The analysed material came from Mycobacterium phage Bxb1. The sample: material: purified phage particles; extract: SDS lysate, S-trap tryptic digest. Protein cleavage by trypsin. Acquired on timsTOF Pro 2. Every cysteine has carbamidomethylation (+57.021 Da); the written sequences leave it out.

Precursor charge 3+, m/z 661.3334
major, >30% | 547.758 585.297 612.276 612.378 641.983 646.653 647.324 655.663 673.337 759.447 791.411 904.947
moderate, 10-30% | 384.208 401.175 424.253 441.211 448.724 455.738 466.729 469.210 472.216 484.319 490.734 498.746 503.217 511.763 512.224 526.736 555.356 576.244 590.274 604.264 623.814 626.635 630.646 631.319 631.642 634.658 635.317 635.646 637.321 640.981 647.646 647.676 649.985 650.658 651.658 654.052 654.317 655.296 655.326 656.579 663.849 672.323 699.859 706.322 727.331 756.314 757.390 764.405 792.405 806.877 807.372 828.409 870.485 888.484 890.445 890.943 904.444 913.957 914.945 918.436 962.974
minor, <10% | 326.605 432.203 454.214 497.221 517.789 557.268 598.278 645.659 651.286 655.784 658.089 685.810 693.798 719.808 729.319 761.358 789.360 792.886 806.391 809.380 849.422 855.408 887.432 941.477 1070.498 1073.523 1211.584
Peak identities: {"647.324": "y12-NH3++", "612.378": "y6", "655.663": "parent-NH3+++", "547.758": "b10++", "904.947": "y17-NH3++", "612.276": "b11++", "759.447": "y7", "791.411": "y15++", "585.297": "b5", "904.444": "b17++", "672.323": "b6", "401.175": "b3", "870.485": "y8-H2O", "655.326": "parent-H2O+++", "888.484": "y8", "484.319": "y4", "654.317": "b6-H2O", "472.216": "b4", "555.356": "y5", "655.296": "b6-NH3", "384.208": "b7-H2O++", "685.810": "b12++", "806.391": "b15++"}
Sequences that fit:
- REDAISLATDEFGALPVR, carrying a sodium ion in place of a proton (+21.982 Da) at an undetermined site: 90%
Source protein: Major tail protein (19, Q9B0A2)
Protein positions: 153-170
Taxon: Mycobacterium phage
Neutral mass: 1980.978 Da